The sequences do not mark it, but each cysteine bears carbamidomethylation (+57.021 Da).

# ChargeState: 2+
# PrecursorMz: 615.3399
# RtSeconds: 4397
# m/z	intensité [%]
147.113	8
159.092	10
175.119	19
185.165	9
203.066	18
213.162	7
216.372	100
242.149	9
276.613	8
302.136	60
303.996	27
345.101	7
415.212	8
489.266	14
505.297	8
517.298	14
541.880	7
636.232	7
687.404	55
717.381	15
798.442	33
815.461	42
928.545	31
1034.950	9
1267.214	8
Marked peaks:
147.113: y1
517.298: y4
687.404: y6
815.461: y7
928.545: y8
203.066: b2
302.136: b3
798.442: y7-NH3
185.165: internal VL-CO
213.162: internal VL
242.149: internal LQ
Putative IDs:
#1 SDVLQAVEQIK - 99%
Modified residues: none | Elemental formula: C53H92N14O19 | Precursor mass error: -0.9 ppm | Matched intensity: 54% | Species: Danio rerio | Observed mass: 1228.665 Da | Order not fixed by the main ion series: S1-D2, A6-V7, E8-I10

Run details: Organism: Danio rerio. Recorded for this sample: material: photoreceptor outer segments (retina); genotype: bbs1 knockout; time: adult, 5 months; extract: sucrose gradient enriched outer segments. The protease used was trypsin. Spectra from Q Exactive HF, fragmentation method HCD.